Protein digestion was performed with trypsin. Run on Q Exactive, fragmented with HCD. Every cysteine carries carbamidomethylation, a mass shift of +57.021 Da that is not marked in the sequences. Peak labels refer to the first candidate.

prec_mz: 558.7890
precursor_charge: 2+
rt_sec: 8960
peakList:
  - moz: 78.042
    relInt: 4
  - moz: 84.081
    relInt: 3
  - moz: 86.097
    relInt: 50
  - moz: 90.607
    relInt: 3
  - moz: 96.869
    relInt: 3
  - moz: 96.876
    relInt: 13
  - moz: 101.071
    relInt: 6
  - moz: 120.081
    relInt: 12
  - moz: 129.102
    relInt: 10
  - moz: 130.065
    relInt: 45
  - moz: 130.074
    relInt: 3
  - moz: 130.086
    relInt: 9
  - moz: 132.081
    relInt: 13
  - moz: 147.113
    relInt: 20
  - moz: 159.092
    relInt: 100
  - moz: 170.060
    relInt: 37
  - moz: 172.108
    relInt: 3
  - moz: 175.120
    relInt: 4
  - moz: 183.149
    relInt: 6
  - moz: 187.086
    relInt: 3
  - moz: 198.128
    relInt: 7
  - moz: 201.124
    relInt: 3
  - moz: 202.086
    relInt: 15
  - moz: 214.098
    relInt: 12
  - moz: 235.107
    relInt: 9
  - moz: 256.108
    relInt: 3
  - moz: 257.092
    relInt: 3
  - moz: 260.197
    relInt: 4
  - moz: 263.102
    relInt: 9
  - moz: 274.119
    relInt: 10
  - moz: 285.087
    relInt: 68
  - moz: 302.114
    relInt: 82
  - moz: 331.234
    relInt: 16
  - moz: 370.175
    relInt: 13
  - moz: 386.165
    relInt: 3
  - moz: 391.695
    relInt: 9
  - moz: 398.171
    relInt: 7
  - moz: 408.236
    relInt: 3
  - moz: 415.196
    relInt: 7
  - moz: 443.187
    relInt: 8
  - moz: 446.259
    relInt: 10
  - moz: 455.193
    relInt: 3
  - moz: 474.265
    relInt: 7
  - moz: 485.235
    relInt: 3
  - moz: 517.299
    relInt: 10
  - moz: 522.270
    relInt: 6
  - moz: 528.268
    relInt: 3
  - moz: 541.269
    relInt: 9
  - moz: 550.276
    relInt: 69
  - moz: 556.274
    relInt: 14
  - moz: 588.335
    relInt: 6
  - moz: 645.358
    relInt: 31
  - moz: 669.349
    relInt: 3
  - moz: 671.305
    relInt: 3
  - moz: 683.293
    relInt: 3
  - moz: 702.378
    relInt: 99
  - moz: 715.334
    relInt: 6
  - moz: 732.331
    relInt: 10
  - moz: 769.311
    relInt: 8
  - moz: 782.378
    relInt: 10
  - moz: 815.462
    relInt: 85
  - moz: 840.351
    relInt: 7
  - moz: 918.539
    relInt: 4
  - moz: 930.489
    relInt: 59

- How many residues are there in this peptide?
  Number of residues: 11.

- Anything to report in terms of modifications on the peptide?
  Modifications to report: none.

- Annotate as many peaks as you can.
  159.09 is W immonium; 702.38 is y8; 815.46 is y9; 302.11 is b2; 550.28 is precursor-NH3^2+; 930.49 is y10; 86.10 is L/I immonium; 645.36 is y7; 147.11 is y1; 331.23 is y3; 274.12 is a2; 517.30 is y5; 129.10 is y1-H2O; 446.26 is y4; 130.09 is y1-NH3; 415.20 is b3; 588.34 is y6; 260.20 is y2; 84.08 is K-NH3 immonium; 408.24 is y9^2+

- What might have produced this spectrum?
  WDLGGAADAIK (0.99)